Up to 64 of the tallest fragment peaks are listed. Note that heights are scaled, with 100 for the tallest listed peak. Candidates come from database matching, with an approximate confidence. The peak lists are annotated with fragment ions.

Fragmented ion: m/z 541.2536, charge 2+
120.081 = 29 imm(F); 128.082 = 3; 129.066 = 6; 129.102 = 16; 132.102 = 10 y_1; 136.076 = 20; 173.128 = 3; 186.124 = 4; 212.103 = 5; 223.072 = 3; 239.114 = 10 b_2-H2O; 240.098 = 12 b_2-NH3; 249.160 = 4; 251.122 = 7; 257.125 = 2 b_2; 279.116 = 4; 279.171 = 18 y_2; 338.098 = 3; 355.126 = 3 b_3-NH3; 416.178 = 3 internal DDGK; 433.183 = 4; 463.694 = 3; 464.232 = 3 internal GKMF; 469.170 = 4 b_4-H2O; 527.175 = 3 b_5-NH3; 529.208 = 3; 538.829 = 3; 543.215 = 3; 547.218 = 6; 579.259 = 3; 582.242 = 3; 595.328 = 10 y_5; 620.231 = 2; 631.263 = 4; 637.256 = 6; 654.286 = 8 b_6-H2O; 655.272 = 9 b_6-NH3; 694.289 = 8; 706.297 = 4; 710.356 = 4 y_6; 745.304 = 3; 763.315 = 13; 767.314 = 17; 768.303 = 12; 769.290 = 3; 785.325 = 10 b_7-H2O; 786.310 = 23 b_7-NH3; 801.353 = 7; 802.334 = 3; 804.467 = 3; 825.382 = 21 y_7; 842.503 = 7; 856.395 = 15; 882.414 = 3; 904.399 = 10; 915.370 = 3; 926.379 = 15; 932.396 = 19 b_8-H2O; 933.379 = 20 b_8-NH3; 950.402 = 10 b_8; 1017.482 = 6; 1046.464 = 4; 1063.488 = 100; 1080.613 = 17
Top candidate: QQDDGKMFI
Confidence in the match: 99%
Modified residues: none | Theoretical neutral mass: 1080.4910 Da | Error: +1.5 ppm | Intensity explained: 38% | Cleavages seen: 5 of 8 | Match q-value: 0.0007 | Protein: Heterogeneous nuclear ribonucleoprotein D-like (HNRNPDL, O14979) | Position in protein: 144-152 | Order not shown by the fragments: G5-M7

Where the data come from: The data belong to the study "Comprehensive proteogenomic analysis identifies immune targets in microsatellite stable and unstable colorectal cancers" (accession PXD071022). Source species: Homo sapiens. Conditions of this sample: material: primary tumor tissue (colon); clinical group: colorectal adenocarcinoma; extract: HLA class I peptides (W6/32 immunoprecipitation). Protease digestion: not performed. For these measurements the instrument was Orbitrap Ascend.